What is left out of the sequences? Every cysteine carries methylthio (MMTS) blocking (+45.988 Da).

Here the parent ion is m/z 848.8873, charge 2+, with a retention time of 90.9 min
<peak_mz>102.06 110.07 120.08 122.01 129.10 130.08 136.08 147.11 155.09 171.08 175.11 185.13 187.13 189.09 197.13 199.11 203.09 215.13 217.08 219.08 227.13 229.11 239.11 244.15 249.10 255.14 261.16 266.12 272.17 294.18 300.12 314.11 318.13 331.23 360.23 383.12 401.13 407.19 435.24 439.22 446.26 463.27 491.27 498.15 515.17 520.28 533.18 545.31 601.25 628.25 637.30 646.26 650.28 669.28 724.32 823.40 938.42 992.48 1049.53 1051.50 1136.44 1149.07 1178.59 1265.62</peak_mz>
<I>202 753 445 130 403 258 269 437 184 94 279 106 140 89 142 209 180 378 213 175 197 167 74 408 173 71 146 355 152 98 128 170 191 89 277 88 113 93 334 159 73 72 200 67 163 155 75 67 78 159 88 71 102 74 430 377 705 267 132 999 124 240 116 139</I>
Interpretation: ESDSNILDVSSDYPR
Confidence: 99%
Modified residues: none
Precursor mass error: +0.8 ppm
Share of listed intensity explained: 33%
Bonds covered: 9 of 14
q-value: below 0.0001
Protein: tRNA (guanine(27)-N(2))-dimethyltransferase (TRMT1L, A0A8V0ZPD7)
Protein positions: 75-89
Organism: Gallus gallus
Observed mass: 1695.760 Da
Order not fixed by the main ion series: E1-S2, D3-N5, S11-D12, P14-R15
Fragment ions: 1051.50: y9, 938.42: y8, 724.32: y6, 823.40: y7, 435.24: y3, 136.08: imm Y, 217.08: b2, 102.06: a1, 515.17: b5-18, 628.25: b6-18, 272.17: y2, 401.13: b4-18, 189.09: a2, 637.30: y5, 533.18: b5, 646.26: b6, 255.14: y2-17

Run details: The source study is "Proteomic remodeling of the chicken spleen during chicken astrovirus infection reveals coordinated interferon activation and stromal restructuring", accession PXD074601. The biological material was derived from Gallus gallus. Experimental condition: strain: specific-pathogen-free White Leghorn; material: spleen; time: 4 days post-infection. Enzymatic digestion was performed using trypsin. Spectrometer: Q Exactive.